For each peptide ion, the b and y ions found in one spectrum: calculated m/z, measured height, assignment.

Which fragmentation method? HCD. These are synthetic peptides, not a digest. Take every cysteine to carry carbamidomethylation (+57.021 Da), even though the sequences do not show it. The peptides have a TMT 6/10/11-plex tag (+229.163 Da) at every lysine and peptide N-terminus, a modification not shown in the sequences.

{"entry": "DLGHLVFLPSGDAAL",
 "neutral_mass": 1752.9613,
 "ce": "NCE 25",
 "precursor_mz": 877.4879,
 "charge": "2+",
 "x": [203.1390,345.1971,458.2812,506.2949,515.3027,562.8369,611.3633,630.3093,652.3616,654.8793,683.3900,740.9035,743.3934,765.4457,776.4221,811.9406,864.5141,890.4618,989.5302,1011.5825,1124.6665],
 "int": [2,4,2,44,2,27,4,100,10,6,3,35,17,17,58,54,29,6,1,25,57],
 "annotation": ["y_2","b_1","b_2","b_7++","b_3","b_8++","b_9++","y_7","b_4","b_10++","b_11++","b_12++","y_8","b_5","b_13++","b_14++","b_6","y_9","y_10","b_7","b_8"]}

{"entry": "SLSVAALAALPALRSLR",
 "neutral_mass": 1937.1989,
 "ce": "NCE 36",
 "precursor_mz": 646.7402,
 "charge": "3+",
 "x": [175.1190,288.2030,317.2022,322.7137,375.2350,406.7587,430.2863,463.3007,498.8193,517.3184,531.3362,534.3378,590.8799,616.3867,626.3984,644.4202,661.9170,687.4238,711.4512,715.4573,754.9672,758.4610,782.4928,811.5092,812.5101,826.0089,871.5450,882.5509,925.5942,942.5822,996.6313,1013.6193,1067.6683,1126.7034,1180.7524,1251.7896,1322.8267],
 "int": [38,3,10,1,6,31,8,10,7,11,2,7,6,22,6,2,10,38,6,3,17,100,7,12,62,11,20,21,9,18,11,27,11,4,4,3,2],
 "annotation": ["y_1","y_2","b_1","y_5++","y_3","y_7++","b_2","y_8++","y_9++","b_3","y_4","y_10++","y_11++","b_4","y_12++","y_5","y_13++","b_5","y_14++","y_6","y_15++","b_6","b_14++","y_16++","y_7","b_15++","b_7","b_16++","y_8","b_8","y_9","b_9","y_10","b_10","y_11","y_12","y_13"]}

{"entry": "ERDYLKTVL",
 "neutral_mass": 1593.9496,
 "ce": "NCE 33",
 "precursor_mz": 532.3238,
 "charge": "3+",
 "x": [132.1019,231.1703,258.1606,315.6741,359.2128,397.2057,453.7478,618.8793,630.3409,632.3767,682.9006,689.4759,802.5599,906.4882,965.6233,1080.6503],
 "int": [10,12,12,100,8,10,5,9,7,9,8,14,8,3,14,3],
 "annotation": ["y_1","y_2","b_2++","b_3++","b_1","b_4++","b_5++","y_8++","b_3","b_6++","b_7++","y_4","y_5","b_5","y_6","y_7"]}

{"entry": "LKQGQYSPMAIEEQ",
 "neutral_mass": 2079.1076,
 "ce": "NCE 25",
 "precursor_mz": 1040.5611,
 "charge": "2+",
 "x": [147.0764,276.1190,343.2543,405.1616,518.2457,589.2828,632.3767,700.5121,746.4233,781.9419,817.3760,828.5707,838.4839,885.5922,903.0052,904.4081,967.5265,1013.6508,1176.7141,1263.7461,1491.8394,1562.8765,1675.9606,1805.0032],
 "int": [8,5,2,3,5,4,12,4,26,77,19,3,88,1,84,6,100,5,10,22,5,6,4,2],
 "annotation": ["y_1","y_2","b_1","y_3","y_4","y_5","b_7++","b_2","b_9++","b_10++","y_7","b_3","b_11++","b_4","b_12++","y_8","b_13++","b_5","b_6","b_7","b_9","b_10","b_11","b_12"]}

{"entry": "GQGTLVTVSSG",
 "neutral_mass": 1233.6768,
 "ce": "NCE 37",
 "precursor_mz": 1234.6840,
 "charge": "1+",
 "x": [287.1917,415.2502,472.2717,573.3194,686.4034,785.4719,886.5195,985.5880,1072.6200],
 "int": [13,25,19,96,100,70,43,7,6],
 "annotation": ["b_1","b_2","b_3","b_4","b_5","b_6","b_7","b_8","b_9"]}

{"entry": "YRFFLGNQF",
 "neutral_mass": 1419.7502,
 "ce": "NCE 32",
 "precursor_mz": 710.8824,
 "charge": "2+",
 "x": [166.0863,294.1448,393.2336,422.2394,478.7814,549.3347,564.3136,578.2933,628.3429,696.4031,843.4715,956.5555,1013.5770,1028.5312,1127.6199,1255.6785],
 "int": [12,8,5,7,9,8,53,4,100,5,12,17,23,13,48,6],
 "annotation": ["y_1","y_2","b_1","b_4++","b_5++","b_2","b_7++","y_5","b_8++","b_3","b_4","b_5","b_6","y_8","b_7","b_8"]}

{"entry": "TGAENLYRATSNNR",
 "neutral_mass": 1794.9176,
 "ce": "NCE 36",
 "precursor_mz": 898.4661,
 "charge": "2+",
 "x": [175.1190,289.1619,331.2179,388.2393,459.2765,490.2368,567.8089,588.3190,591.2845,604.8102,662.3217,697.3673,702.3620,733.3608,754.3887,811.4102,815.4460,818.4227,978.5094,1094.5702,1134.6105,1621.8131],
 "int": [100,18,47,21,27,16,13,66,15,77,63,8,45,23,18,73,52,13,34,11,26,55],
 "annotation": ["y_1","y_2","b_1","b_2","b_3","y_4","b_8++","b_4","y_5","y_10++","y_6","b_11++","b_5","y_13++","b_12++","b_13++","b_6","y_7","b_7","y_9","b_8","b_13"]}

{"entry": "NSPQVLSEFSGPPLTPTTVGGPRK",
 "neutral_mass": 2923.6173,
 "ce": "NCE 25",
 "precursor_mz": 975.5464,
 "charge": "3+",
 "x": [344.2131,372.2399,376.2757,431.2452,571.3481,621.8720,656.3565,743.4725,755.4249,775.4668,803.9775,847.4935,868.5090,921.0278,955.5410,985.5491,1029.0651,1084.5836,1085.6071,1135.1414,1141.6891,1231.6520,1242.7367,1247.6970,1291.2130,1318.6841,1375.7056,1452.8735,1549.9264],
 "int": [9,9,9,27,45,18,18,9,36,100,64,45,45,36,18,9,36,36,45,9,82,27,18,27,9,27,82,18,9],
 "annotation": ["b_1","y_5++","y_1","b_2","y_9++","y_10++","b_4","y_5","b_5","y_13++","y_14++","y_15++","b_6","y_16++","b_7","y_17++","y_18++","b_8","y_19++","y_20++","y_9","b_9","y_10","y_22++","y_23++","b_10","b_11","y_12","y_13"]}

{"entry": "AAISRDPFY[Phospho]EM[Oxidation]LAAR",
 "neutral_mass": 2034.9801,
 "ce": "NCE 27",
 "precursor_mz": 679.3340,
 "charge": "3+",
 "x": [175.1190,246.1561,301.2073,317.1932,364.7345,372.2444,422.2479,430.2773,470.7743,485.3285,544.3085,577.3126,597.2567,665.8234,706.3552,730.3447,803.8624,860.4044,931.4415,1193.5061],
 "int": [8,3,2,4,7,1,100,1,1,1,2,1,3,3,1,4,3,2,2,10],
 "annotation": ["y_1","y_2","b_1","y_3","b_5++","b_2","b_6++","y_4","b_7++","b_3","b_8++","y_5","y_9++","b_9++","y_6","b_10++","b_11++","b_12++","b_14++","y_9"]}

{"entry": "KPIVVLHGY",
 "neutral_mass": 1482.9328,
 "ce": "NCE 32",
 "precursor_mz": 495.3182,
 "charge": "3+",
 "x": [182.0812,239.1026,294.2177,376.1616,399.2861,448.8203,489.2456,498.3545,554.8965,587.4281,623.4260,896.6334,995.7018,1108.7858],
 "int": [4,7,10,12,7,33,2,100,99,4,2,3,6,4],
 "annotation": ["y_1","y_2","b_1++","y_3","b_3++","b_4++","y_4","b_5++","b_6++","b_1","b_7++","b_4","b_5","b_6"]}